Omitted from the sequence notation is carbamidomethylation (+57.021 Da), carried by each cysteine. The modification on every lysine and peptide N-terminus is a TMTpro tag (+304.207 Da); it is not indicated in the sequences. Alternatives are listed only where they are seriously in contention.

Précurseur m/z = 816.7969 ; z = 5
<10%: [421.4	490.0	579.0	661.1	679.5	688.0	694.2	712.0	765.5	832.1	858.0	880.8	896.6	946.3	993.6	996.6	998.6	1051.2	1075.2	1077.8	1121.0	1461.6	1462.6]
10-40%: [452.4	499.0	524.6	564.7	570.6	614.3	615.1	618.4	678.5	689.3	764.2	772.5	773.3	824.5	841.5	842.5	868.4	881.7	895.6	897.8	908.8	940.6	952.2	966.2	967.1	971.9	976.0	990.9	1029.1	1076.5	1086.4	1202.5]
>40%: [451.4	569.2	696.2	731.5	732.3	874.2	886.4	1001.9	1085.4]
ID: SSWVMTCAYAPSGNYVACGGLDNICSIYNLK
Assignment confidence: 0.90
Mods: only the fixed ones
Formula: C166[13C]14H277N41[15N]4O54S4
Mass error: -1.6 ppm
Matched intensity: 36%
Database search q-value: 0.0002
Peak labels:
- y4^2, 421.4
- y1, 451.4
- y1+i, 452.4
- y2, 564.7
- b7^2, 579.0
- y3, 678.5
- y3+i, 679.5
- b10^2, 731.5
- y10^2, 772.5
- y4-17, 824.5
- y4, 841.5
- y4+i, 842.5
- y13^2, 886.4
- b5, 895.6
- b5+i, 896.6
- y14^2, 966.2
- b15^2, 990.9
- b6, 996.6
- y15^2, 1001.9
- y16^2, 1051.2
- b10, 1461.6
- y24^2, 1462.6

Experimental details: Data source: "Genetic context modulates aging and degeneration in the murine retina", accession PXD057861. Sample origin: Mus musculus. Sample details: material: retina; mixed conditions: nine mouse strains at 4, 12 and 18 months, both sexes, plus pooled carrier channel. Proteins were subjected to digestion with trypsin. The peptide ions were fragmented by CID; the mass spectrometer was Orbitrap Eclipse. The fragment scans are low resolution (about ±0.5 m/z).